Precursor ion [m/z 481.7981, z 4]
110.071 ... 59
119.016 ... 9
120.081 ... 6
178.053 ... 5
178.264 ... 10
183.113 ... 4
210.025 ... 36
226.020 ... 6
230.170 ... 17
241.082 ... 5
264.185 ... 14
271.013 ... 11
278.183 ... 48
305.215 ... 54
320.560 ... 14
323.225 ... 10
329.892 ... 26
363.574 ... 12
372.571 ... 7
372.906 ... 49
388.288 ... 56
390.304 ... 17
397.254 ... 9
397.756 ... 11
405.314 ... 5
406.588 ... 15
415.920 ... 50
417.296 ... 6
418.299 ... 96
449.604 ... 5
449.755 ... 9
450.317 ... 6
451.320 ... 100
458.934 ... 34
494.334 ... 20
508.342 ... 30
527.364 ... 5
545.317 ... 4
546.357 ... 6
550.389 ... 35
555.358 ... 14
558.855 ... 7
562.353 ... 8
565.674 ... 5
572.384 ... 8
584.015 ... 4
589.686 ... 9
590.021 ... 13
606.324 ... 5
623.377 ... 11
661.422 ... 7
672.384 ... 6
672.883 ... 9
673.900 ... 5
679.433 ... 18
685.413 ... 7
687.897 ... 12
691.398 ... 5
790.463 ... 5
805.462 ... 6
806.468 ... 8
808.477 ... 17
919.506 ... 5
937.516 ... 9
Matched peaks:
y1+ +K[TMTpro]	451.320
y2+ +V	550.389
y3+ +E	679.433
y4+ +E	808.477
y5+ +E	937.516
y6++ +K[TMTpro]	685.413
b1+ +[TMTpro]-L	418.299
b2+ +H	555.358
b2++	278.183
b3++ +K[TMTpro]	494.334
b3+++	329.892
b4++ +E	558.855
b4+++	372.906
b5++ +E	623.377
b5+++	415.920
b6++ +E	687.897
b6+++	458.934
y3-H2O+	661.422
y4-H2O+	790.463
y5-H2O+	919.506
a1+	390.304
a2+	527.364
int. K[TMTpro]E	562.353
int. K[TMTpro]EE	691.398
imm H	110.071
cleaved tag	305.215
Possible peptides:
1. [TMTpro]-LHK[TMTpro]EEEVK[TMTpro]	99%
PTMs: a TMTpro tag on the N-terminus, a TMTpro tag on K3 and a TMTpro tag on K8; Formula: C68[13C]21H149N15[15N]6O24; Precursor mass error: +1.1 ppm; Matched intensity: 64%; Bonds covered: 7 of 7; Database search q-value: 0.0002; Source protein: Isoleucine--tRNA ligase, cytoplasmic (Iars1, Q8BU30); Position in protein: 670-677; Species: Mus musculus; Measured neutral mass: 1923.163 Da; Order not shown by the fragments: none

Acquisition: The sample derives from Mus musculus. Proteolysis: trypsin. Instrument = Orbitrap Fusion Lumos; fragmentation = HCD.